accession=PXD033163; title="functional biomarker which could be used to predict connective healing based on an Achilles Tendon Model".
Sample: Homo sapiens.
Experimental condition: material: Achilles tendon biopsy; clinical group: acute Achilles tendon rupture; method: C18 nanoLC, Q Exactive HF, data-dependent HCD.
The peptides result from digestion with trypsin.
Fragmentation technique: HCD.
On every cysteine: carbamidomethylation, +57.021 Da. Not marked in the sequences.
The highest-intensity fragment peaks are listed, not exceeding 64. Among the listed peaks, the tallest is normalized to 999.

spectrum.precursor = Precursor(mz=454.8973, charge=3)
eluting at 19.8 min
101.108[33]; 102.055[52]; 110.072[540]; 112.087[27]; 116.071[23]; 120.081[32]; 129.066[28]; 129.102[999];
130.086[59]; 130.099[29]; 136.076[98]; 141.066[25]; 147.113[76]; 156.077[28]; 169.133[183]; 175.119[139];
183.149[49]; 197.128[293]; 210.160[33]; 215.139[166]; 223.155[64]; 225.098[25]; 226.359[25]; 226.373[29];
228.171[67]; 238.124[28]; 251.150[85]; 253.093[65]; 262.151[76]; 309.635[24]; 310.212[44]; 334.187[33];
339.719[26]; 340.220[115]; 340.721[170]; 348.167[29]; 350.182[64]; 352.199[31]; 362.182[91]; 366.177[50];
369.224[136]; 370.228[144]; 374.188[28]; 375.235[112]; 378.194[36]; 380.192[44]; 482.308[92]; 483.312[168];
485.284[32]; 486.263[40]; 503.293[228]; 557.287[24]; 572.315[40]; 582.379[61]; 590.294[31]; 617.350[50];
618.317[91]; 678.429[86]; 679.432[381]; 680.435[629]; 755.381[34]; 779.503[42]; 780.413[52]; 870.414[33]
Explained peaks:
102.055 → a1
110.072 → immonium H
112.087 → immonium R-NH3
175.119 → y1
215.139 → a2
262.151 → y2
352.199 → a3
362.182 → b3-H2O
366.177 → internal-HLD
374.188 → y9+++
375.235 → y3
378.194 → y6++
380.192 → b3
485.284 → y4-H2O
486.263 → y4-NH3
503.293 → y4
590.294 → b5-H2O
618.317 → y5
755.381 → y6
870.414 → y7
Top hit: ELHLDHN[Deamidated]QISR, 0.99
PTMs: deamidation on N7; Elemental formula: C57H91N19O20; Theoretical neutral mass: 1361.6688 Da; Precursor error: +0.9 ppm; Explained intensity: 28%; Bond coverage: 9 of 10; Protein match: Fibromodulin (FMOD, Q06828); Protein's organism: Homo sapiens; Order not fixed by the main ion series: E1-L2